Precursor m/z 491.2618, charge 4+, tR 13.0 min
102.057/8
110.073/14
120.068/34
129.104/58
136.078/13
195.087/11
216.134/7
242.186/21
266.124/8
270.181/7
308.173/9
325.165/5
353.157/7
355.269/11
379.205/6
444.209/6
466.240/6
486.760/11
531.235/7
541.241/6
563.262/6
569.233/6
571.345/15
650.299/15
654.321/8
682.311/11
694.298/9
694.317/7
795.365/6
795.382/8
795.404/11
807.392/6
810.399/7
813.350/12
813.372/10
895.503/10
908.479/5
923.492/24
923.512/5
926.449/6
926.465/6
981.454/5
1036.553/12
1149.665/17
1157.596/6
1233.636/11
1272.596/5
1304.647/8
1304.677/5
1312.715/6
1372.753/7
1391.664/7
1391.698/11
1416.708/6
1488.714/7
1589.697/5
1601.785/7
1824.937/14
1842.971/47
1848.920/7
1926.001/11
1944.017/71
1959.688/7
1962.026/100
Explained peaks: 563.262 [y5], 650.299 [y6], 813.372 [y7], 926.449 [y8], 1304.647 [y12], 1391.664 [y13], 1848.920 [y17], 242.186 [b2], 355.269 [b3], 571.345 [b5], 923.492 [b9], 1149.665 [b11], 1312.715 [b12], 1842.971 [b17], 795.365 [y7-H2O], 1488.714 [y14-H2O], 795.382 [y15-H2O(2+)], 1824.937 [b17-H2O], 895.503 [a9], 486.760 [parent-H2O(4+)], 1962.026 [parent], 266.124 [internal AGH], 308.173 [internal GHI], 353.157 [internal SAGH], 444.209 [internal KEDA], 110.073 [Imm-H], 136.078 [Imm-Y]
Possible peptides:
* LKITDSAGHILYSKEDAT, 99%
Formula: C86H140N22O30; Theoretical neutral mass: 1961.0106 Da; Precursor mass error: +3.8 ppm; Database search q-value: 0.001; Observed mass: 1961.018 Da

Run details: The specimen is from Homo sapiens. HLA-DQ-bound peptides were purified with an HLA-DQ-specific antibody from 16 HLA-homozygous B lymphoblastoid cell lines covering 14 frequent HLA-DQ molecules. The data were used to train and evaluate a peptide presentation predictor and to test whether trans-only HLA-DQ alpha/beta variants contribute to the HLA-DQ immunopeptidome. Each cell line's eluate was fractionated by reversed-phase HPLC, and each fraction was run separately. Experimental condition: run type: fraction series; strain: IHW09090; material: HLA-homozygous B lymphoblastoid cells; medium: RPMI with 15% fetal bovine serum and sodium pyruvate; extract: HLA-DQ-bound peptides (SPVL3 antibody affinity eluate); fraction: RP-HPLC fraction 20. Which protease was used? None; the peptides were measured undigested. Tandem mass spectra were obtained on TripleTOF 5600.